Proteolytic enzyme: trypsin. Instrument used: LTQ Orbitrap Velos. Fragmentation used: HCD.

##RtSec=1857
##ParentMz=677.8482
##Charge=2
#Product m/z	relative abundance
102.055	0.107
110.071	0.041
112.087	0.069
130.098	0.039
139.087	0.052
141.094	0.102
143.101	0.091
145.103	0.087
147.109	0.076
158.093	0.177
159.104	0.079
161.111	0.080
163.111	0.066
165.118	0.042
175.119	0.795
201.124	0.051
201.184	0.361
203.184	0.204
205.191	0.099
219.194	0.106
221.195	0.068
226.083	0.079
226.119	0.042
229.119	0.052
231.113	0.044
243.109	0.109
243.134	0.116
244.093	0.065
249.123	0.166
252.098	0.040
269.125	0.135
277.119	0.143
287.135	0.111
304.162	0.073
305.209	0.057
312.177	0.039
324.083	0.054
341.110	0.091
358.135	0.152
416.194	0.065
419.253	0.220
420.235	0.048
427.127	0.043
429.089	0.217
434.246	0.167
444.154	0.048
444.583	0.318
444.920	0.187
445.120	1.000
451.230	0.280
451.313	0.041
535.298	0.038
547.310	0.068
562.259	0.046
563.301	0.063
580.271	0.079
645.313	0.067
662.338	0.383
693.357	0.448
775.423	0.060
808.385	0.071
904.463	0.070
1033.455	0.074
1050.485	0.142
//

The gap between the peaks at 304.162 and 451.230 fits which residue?
A gap of 147.068 fits phenylalanine (F), residue mass 147.068.

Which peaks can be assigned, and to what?
102.055  immonium E
112.087  immonium R-NH3
158.093  y1-NH3
175.119  y1
287.135  y2-NH3
304.162  y2
305.209  intact tag
419.253  b1
451.230  y3
547.310  b2
562.259  y4-H2O
580.271  y4
645.313  b3-NH3
662.338  b3
693.357  y5
775.423  b4
808.385  y6
904.463  b5

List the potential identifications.
(+304.21)-NQDLEFER [near certain, 99%]

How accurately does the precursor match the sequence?
The calculated m/z comes out at 677.8489, for an error of -1.0 ppm.